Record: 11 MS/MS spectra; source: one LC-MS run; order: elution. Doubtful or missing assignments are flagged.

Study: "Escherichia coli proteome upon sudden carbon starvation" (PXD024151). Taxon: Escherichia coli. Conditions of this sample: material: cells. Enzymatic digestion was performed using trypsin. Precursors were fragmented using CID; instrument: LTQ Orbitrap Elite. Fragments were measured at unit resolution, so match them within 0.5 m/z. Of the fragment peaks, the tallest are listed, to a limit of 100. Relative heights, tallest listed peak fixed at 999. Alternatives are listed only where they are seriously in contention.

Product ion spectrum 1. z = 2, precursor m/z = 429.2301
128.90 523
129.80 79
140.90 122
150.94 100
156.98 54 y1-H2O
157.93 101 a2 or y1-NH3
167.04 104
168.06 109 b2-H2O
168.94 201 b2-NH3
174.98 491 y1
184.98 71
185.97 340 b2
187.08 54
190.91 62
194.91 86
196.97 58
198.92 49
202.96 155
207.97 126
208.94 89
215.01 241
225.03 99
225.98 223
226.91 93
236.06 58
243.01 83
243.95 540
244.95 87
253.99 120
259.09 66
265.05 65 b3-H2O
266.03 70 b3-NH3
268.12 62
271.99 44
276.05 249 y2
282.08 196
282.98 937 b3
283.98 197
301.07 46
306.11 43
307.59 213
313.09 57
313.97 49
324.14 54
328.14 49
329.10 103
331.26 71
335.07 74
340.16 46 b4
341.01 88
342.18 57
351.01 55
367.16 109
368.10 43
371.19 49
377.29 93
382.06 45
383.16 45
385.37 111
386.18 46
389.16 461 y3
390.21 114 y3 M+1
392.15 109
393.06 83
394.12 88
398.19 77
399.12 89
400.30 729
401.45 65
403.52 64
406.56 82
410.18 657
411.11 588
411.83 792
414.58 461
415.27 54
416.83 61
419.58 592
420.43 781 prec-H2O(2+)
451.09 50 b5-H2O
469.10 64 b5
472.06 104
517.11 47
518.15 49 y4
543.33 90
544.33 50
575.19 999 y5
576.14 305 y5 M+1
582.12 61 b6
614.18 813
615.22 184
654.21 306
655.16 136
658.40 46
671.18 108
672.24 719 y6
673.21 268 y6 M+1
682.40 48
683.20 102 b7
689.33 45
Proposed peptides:
1. GKN(-17.03)GELTR (confidence 75%)

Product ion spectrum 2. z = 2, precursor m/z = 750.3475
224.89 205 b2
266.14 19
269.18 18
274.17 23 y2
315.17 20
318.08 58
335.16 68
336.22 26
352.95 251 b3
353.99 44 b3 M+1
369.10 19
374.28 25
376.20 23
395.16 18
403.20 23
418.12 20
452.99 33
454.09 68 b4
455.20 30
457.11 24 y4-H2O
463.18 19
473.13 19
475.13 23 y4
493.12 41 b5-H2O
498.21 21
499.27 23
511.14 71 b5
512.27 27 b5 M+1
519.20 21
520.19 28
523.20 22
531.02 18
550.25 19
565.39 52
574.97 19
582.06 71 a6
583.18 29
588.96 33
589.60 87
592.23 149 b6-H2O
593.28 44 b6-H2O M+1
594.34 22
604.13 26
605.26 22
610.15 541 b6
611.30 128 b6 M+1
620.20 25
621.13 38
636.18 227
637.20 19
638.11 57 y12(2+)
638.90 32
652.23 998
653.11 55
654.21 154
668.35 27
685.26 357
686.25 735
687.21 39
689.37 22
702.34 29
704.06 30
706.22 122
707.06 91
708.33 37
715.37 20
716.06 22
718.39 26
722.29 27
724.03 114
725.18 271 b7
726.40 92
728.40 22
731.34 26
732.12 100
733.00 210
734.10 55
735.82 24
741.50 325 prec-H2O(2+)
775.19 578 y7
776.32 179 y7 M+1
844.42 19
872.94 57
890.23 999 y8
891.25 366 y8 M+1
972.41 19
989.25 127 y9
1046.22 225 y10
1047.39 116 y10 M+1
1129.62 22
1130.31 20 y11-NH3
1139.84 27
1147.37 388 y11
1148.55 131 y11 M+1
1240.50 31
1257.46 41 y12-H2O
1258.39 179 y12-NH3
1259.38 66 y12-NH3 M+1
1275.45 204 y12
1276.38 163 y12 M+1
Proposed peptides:
1. SHQTGVN(+0.98)GENNSVR (confidence 98%)
Precursor error: +2.9 ppm | From protein: Antigen 43 (flu, P39180)

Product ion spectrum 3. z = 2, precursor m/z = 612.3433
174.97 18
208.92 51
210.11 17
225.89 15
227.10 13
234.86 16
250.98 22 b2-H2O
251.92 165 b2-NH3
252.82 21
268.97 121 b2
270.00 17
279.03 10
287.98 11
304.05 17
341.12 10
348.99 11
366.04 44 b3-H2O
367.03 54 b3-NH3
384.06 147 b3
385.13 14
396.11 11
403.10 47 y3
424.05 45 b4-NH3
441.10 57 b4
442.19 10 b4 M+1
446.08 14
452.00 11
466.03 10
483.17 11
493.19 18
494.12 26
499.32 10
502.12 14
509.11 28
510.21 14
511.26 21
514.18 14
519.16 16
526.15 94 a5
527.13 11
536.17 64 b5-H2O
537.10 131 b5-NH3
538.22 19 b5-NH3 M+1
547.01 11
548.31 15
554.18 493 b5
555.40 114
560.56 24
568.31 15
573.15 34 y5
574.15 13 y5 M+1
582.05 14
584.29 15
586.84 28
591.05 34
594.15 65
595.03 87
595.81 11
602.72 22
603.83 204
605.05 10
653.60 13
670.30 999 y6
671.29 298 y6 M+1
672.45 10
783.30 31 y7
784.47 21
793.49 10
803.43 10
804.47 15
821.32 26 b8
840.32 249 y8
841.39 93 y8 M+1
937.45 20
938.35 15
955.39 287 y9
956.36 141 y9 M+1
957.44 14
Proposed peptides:
1. (+26.02)-NKDGIPAVVER (confidence 60%)

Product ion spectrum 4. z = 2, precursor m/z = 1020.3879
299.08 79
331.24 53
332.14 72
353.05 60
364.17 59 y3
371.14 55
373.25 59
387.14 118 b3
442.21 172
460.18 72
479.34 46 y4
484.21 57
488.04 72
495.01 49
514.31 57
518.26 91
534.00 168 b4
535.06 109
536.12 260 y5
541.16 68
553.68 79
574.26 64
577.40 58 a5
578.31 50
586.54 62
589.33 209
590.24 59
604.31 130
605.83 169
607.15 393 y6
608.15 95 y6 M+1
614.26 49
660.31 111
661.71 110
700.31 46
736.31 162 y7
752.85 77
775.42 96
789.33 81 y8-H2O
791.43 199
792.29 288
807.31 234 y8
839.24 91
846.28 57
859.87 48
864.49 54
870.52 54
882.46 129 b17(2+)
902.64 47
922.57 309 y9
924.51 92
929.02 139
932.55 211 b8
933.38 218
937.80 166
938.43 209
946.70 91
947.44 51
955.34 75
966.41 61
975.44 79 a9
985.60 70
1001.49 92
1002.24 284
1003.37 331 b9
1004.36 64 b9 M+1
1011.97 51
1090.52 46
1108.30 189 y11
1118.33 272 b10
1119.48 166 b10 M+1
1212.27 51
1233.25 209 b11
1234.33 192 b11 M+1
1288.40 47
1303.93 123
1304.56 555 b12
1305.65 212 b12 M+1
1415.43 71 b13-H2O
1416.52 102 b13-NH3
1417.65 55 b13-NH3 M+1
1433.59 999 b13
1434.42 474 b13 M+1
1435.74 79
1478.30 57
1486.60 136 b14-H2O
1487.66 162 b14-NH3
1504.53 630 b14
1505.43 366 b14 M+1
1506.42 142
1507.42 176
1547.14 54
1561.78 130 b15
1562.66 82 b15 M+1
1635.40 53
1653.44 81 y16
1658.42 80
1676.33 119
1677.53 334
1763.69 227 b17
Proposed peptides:
1. RDDFAN(-17.03)ETADDAEAGDSEE (confidence 70%)

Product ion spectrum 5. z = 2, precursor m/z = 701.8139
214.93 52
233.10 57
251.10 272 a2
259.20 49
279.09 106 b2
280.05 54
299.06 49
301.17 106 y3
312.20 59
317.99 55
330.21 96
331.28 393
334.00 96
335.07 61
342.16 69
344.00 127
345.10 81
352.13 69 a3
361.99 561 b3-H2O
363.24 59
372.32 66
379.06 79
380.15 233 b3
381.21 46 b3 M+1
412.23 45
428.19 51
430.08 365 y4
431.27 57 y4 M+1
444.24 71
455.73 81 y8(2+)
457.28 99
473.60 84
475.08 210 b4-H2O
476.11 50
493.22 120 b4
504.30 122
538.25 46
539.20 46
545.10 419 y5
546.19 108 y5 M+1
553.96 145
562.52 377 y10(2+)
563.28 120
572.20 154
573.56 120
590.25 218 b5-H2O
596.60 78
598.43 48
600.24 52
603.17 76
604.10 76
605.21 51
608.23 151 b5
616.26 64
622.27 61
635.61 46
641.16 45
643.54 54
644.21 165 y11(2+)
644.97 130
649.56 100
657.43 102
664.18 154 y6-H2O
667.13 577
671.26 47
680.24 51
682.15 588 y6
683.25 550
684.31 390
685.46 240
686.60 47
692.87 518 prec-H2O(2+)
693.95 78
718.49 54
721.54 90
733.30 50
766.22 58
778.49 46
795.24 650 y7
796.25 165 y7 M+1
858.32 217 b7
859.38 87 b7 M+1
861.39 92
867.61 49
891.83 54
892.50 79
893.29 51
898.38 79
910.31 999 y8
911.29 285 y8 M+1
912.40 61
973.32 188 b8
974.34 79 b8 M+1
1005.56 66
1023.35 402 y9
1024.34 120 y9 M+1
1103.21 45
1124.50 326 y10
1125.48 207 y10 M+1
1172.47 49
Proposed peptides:
1. DYTLDIHDEN(-17.03)GK (confidence 75%)

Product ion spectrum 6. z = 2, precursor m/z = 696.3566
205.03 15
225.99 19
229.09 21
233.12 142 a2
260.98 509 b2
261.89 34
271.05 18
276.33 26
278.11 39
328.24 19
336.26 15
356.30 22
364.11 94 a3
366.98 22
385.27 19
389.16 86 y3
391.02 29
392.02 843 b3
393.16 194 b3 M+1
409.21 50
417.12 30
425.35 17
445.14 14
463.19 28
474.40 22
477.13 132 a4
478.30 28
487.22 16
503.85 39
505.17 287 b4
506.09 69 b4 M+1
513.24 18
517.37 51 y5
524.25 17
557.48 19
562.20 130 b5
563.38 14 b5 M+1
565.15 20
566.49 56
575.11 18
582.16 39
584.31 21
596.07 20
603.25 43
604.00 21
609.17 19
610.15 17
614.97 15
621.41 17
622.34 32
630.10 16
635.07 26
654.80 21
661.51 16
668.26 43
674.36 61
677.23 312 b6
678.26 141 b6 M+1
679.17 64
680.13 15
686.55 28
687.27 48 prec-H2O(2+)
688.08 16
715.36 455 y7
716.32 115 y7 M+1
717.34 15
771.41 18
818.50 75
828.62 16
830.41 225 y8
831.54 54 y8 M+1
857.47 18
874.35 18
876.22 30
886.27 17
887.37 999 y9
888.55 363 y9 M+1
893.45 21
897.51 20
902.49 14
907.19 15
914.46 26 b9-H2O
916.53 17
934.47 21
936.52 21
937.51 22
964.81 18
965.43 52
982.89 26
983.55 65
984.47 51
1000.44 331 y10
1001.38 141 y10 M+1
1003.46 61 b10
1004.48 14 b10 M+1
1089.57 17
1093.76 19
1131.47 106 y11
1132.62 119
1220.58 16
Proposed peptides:
1. (+26.02)-YAMIGDPTGALTR (confidence 90%)
Precursor error: +5.1 ppm | From protein: Alkyl hydroperoxide reductase C (ahpC, P0AE10)

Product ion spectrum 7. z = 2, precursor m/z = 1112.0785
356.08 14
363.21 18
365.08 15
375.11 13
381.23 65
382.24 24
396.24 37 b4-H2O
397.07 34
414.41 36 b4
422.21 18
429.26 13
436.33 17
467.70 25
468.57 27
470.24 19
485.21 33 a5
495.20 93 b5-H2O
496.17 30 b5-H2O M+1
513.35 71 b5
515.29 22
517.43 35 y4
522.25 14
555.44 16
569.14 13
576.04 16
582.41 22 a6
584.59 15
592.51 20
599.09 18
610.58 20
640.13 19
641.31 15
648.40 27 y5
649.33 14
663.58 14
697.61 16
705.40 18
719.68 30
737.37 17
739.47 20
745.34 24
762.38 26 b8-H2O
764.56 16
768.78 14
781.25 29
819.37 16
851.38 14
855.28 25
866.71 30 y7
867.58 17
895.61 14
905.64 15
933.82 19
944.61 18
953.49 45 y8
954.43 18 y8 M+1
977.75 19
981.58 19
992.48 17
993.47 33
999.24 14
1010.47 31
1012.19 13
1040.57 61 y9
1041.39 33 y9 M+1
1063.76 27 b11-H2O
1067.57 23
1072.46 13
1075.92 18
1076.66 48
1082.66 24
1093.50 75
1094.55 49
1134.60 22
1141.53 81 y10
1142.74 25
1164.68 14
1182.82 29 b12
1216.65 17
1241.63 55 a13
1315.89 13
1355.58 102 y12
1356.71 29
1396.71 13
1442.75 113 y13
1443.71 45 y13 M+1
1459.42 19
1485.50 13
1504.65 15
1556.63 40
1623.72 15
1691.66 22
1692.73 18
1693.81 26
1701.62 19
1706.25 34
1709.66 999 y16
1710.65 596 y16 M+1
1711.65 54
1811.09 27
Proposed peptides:
1. LVNSVPGLSDVTSSFAMEQIK as its M+1 isotope (confidence 99%)
From protein: DNA-binding transcriptional activator DecR (decR, P0ACJ7)

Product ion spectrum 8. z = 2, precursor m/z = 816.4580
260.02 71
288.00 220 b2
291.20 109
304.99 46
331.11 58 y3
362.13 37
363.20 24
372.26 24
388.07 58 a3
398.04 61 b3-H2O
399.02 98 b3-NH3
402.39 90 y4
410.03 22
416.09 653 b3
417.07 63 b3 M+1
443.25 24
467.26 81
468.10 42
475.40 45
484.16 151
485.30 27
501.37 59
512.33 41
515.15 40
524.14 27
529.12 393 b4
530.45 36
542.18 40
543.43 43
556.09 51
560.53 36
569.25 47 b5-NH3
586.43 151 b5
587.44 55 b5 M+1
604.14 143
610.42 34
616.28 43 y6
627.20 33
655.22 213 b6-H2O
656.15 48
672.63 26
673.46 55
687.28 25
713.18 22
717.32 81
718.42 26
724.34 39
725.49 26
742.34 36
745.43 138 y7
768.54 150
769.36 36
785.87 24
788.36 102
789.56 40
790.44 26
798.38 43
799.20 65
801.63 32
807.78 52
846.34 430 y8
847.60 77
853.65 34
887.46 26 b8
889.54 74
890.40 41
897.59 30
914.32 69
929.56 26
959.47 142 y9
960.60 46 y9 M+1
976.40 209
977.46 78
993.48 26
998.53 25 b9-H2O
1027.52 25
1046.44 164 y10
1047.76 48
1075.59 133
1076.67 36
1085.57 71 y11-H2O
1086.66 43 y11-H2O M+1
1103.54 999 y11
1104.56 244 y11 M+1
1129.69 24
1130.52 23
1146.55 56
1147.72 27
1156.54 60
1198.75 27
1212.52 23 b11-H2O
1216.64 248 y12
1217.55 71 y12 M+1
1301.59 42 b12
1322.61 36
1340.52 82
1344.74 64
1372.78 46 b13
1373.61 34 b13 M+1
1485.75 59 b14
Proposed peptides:
1. (+26.02)-FNQIGSLTETLAAIK (confidence 85%)
Precursor error: +5.2 ppm | From protein: Enolase (eno, P0A6Q1)

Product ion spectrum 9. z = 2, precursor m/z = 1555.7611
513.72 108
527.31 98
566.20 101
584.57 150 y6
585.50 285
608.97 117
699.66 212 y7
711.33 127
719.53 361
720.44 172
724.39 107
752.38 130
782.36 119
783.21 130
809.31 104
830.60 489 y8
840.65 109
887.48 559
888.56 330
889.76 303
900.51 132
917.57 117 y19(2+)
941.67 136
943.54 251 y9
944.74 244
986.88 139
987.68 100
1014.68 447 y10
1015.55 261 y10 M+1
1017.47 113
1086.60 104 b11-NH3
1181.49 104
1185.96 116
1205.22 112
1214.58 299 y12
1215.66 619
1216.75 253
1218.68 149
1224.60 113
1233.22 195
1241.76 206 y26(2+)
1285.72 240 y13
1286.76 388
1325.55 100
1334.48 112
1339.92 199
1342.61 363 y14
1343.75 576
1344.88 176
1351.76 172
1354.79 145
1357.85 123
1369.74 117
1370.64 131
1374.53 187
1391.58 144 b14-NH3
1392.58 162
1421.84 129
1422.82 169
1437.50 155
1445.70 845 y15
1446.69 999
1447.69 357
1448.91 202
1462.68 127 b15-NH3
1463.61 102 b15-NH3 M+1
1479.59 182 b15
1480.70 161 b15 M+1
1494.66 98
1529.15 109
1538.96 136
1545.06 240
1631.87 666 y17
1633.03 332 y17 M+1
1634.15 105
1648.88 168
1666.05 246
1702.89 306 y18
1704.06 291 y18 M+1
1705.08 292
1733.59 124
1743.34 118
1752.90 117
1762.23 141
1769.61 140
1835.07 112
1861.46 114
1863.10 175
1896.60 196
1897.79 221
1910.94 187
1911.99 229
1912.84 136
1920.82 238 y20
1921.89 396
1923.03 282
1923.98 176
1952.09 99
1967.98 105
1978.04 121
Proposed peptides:
1. VVSEITESNGSSSMASVCGASLALMDAGVPIK (confidence 99%)
Precursor error: +3.1 ppm | From protein: Polyribonucleotide nucleotidyltransferase (pnp, Q8X9M3)

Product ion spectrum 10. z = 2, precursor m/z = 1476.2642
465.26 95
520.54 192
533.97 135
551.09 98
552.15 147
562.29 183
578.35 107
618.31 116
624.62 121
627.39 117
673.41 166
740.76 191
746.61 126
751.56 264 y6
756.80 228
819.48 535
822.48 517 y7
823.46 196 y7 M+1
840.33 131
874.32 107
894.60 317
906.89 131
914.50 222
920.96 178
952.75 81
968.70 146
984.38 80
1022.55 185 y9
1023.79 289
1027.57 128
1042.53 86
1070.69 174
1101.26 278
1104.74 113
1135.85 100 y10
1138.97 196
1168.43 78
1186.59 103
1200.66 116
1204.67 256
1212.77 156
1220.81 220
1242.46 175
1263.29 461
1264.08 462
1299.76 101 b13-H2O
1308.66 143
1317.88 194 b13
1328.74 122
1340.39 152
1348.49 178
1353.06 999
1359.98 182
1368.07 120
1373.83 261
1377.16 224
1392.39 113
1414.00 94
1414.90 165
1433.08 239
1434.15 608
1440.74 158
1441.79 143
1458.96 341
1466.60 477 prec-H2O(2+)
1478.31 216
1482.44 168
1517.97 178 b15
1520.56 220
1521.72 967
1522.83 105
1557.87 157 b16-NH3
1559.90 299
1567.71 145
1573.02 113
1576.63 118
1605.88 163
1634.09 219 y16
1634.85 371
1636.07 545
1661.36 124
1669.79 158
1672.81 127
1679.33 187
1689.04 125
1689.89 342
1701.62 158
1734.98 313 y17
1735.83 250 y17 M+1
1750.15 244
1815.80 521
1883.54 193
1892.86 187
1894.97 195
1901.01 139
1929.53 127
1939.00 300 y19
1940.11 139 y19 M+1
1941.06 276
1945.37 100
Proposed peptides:
1. LGLASSNLQQGFTLSGLGALAEASLTC(+57.02)DR as its M+1 isotope (confidence 85%)
From protein: Sulfurtransferase TusD (tusD, Q8X883)

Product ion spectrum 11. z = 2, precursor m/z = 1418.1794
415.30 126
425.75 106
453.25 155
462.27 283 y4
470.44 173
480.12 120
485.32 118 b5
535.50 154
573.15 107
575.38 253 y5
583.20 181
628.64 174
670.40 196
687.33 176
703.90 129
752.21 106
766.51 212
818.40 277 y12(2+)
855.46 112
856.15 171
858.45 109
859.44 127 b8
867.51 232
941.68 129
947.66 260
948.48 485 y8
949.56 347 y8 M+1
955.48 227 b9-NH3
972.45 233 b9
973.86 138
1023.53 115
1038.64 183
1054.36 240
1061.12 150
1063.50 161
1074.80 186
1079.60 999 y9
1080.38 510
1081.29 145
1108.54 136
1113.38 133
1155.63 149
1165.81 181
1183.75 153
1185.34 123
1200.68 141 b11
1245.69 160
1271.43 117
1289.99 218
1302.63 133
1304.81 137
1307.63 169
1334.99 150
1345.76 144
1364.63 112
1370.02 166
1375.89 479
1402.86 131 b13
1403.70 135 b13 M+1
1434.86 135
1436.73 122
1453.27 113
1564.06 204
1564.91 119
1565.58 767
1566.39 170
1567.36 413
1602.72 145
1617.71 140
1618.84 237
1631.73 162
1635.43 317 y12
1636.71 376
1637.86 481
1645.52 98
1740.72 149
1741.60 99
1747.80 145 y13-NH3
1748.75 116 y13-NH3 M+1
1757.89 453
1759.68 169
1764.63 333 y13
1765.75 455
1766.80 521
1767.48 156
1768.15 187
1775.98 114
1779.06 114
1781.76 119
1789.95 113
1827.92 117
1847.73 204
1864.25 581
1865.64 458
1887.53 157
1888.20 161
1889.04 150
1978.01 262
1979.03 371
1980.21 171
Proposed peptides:
1. VNVGDTLC(+57.02)IVEAMK(+226.08)MMNQIEADK (confidence 90%)
Precursor error: +10.5 ppm | From protein: Biotin carboxyl carrier protein of acetyl-CoA carboxylase (accB, P0ABE0)